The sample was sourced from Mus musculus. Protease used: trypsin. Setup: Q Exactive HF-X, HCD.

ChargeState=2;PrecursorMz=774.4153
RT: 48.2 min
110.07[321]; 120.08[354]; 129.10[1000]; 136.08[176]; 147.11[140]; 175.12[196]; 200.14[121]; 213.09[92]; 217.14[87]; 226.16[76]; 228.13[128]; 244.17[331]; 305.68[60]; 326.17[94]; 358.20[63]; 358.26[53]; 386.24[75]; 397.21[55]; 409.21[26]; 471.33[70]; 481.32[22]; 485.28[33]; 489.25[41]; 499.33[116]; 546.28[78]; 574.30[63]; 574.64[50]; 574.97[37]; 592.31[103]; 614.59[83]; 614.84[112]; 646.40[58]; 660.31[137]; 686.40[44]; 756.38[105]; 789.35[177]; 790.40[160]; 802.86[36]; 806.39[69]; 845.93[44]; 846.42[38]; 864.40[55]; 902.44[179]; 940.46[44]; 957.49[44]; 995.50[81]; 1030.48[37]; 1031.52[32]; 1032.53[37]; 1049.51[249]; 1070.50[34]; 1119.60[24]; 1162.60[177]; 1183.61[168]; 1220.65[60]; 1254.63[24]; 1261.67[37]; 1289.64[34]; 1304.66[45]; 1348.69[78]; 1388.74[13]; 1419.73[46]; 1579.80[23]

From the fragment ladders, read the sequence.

Precursor m/z = 774.4153, charge = 2+, neutral mass = 1546.816 Da.

y-ion ladder, read starting at the C-terminus, from H2O plus a proton (19.018):
y1 147.11: +128.09 = K
y2 244.17: +97.06 = P
y4 489.25: +245.08 = a gap that fits M + N (order open)
y6 660.31: +171.06 = a gap that fits G + N (order open)
y7 789.35: +129.04 = E
y8 902.44: +113.09 = L/I
y9 1049.51: +147.07 = F
y10 1162.60: +113.09 = L/I
y11 1261.67: +99.07 = V
y12 1348.69: +87.02 = S
y13 1419.73: +71.04 = A
Gap from the last y ion to MH+: 128.09 = K

b series, read from the N-terminus, starting from a proton (1.007):
b2 200.14: +199.13 = a gap that fits A + K (order open)
b4 386.24: +186.10 = a gap that fits S + V (order open)
b5 499.33: +113.09 = L/I
b6 646.40: +147.07 = F
b ion 1304.66: +658.26 = a stretch of undetermined residues
MH+ - H2O - last b ion: 225.15 = a gap that fits K + P (order open)

Putting the steps together: KASVLFLE(171.06 Da)(245.08 Da)PK. This is not a full sequence. Any L could be I.

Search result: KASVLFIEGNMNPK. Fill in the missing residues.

171.06 = GN (calculated 171.064)
245.08 = MN (calculated 245.083)
Calculated mass 1546.818 Da; observed 1546.816 Da.

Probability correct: 99%
Annotation:
147.11: y1
244.17: y2
489.25: y4
660.31: y6
789.35: y7
902.44: y8
1049.51: y9
1162.60: y10
1261.67: y11
1348.69: y12
1419.73: y13
200.14: b2
386.24: b4
499.33: b5
646.40: b6
1304.66: b12
129.10: y1-H2O
226.16: y2-H2O
481.32: b5-H2O
471.33: a5
120.08: F immonium